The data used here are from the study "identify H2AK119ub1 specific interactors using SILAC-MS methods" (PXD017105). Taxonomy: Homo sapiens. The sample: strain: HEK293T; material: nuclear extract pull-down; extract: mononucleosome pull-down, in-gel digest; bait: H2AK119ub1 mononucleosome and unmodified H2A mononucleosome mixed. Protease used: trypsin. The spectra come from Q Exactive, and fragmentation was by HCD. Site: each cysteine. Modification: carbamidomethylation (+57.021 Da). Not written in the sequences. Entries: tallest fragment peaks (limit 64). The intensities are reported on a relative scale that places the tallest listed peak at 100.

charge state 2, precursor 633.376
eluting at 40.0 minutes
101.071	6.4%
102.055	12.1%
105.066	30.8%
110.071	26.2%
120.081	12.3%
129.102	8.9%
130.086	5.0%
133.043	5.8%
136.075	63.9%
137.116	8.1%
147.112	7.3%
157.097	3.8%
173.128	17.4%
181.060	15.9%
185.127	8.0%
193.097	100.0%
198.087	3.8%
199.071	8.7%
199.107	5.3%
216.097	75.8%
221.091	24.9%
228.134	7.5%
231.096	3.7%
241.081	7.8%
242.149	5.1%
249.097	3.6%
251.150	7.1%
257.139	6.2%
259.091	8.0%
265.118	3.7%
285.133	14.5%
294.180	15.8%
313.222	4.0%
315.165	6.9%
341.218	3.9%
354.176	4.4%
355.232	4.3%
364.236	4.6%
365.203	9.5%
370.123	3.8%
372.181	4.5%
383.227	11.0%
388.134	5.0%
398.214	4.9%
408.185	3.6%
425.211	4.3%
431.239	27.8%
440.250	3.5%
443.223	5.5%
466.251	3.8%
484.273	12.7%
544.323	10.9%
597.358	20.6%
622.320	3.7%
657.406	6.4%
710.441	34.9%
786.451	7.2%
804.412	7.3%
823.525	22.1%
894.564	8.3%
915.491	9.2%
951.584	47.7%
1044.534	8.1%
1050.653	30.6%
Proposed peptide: SQVGAIIITPTR[+10.0083] (0.99)
Mods: a heavy SILAC label on R12 | Elemental formula: C49[13C]6H98N12[15N]4O17 | Calculated monoisotopic mass: 1264.7379 Da | Intensity explained: 38% | Cleavages seen: 9 of 11 | Source protein: ATP-dependent RNA helicase DDX55 (DDX55, Q8NHQ9) | Location: 81-92 | Taxon: Homo sapiens | Observed mass: 1264.737 Da
Matched peaks: Imm-Q at 101.071 | y1 at 185.127 | b2-H2O at 198.087 | b2-NH3 at 199.071 | b2 at 216.097 | int VGA at 228.134 | int GAI at 242.149 | b3 at 315.165 | int VGAI at 341.218 | b4-H2O at 354.176 | int GAII at 355.232 | y3 at 383.227 | b5-H2O at 425.211 | b5 at 443.223 | y4 at 484.273 | y5 at 597.358 | y6 at 710.441 | y7 at 823.525 | y8 at 894.564 | y9 at 951.584 | y10 at 1050.653